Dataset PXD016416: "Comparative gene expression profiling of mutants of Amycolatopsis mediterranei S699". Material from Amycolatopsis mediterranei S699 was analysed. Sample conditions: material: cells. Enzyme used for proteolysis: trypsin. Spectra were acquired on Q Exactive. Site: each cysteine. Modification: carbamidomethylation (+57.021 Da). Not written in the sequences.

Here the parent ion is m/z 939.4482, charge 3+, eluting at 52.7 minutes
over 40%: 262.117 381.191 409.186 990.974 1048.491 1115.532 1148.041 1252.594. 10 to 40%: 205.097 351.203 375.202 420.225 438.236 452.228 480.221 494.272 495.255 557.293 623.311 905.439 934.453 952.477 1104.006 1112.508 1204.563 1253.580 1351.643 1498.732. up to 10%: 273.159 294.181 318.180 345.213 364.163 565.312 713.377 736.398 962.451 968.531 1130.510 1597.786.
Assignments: 205.097 = b2 | 262.117 = b3 | 294.181 = y2 | 318.180 = internal GFI | 351.203 = y3 | 381.191 = a4 | 409.186 = b4 | 420.225 = y4-H2O | 438.236 = y4 | 495.255 = y5 | 623.311 = y6 | 736.398 = y7 | 905.439 = y16++ | 934.453 = y9-H2O | 952.477 = y9 | 962.451 = y18++ | 990.974 = y19++ | 1048.491 = y20++ | 1104.006 = y21-NH3++ | 1112.508 = y21++ | 1115.532 = y10 | 1148.041 = y22++ | 1204.563 = y23++ | 1252.594 = y11 | 1253.580 = b25-NH3++ | 1351.643 = y12 | 1498.732 = y13 | 1597.786 = y14
ID: GFGFIAQDGGGPDVFVHYSEIQGSGFK (almost certain)
Intensity explained: 85% | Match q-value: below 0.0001 | Protein: Cold shock protein CspA (RAM_23000, A0A9R0U9V4)